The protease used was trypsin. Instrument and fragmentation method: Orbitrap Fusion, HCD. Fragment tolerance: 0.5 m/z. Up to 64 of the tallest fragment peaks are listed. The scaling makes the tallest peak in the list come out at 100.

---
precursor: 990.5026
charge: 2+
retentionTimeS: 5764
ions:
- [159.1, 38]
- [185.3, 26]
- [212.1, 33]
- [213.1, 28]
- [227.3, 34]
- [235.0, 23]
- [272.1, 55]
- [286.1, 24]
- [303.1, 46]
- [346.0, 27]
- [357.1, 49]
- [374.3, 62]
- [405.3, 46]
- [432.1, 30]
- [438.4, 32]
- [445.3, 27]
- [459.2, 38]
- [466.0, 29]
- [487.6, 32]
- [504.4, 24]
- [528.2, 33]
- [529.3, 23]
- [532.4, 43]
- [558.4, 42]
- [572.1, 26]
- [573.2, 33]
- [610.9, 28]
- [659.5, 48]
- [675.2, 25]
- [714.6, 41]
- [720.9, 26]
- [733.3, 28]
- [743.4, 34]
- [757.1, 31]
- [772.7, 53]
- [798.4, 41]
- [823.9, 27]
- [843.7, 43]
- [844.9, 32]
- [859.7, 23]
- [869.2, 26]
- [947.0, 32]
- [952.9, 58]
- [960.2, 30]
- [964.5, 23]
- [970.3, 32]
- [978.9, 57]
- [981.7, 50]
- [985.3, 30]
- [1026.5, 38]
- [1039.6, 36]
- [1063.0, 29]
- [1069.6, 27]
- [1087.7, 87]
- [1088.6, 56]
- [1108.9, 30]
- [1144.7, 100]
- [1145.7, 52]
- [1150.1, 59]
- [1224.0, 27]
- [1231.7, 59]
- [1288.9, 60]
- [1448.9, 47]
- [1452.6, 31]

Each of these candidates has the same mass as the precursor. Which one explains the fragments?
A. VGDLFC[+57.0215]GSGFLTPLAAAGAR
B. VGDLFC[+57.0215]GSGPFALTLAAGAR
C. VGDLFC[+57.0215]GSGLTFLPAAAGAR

Selected: B, VGDLFC[+57.0215]GSGPFALTLAAGAR.

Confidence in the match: high
Fragment matches: b3 272.1 | y3 303.1 | y4 374.3 | y5 445.3 | a5 504.4 | b5 532.4 | y6 558.4 | y12++ 573.2 | y7 659.5 | y8 772.7 | y9 843.7 | precursor-H2O++ 981.7 | y11-H2O 1069.6 | y11 1087.7 | y11 13C 1088.6 | y12 1144.7 | y12 13C 1145.7 | y13 1231.7 | y14 1288.9 | y15 1448.9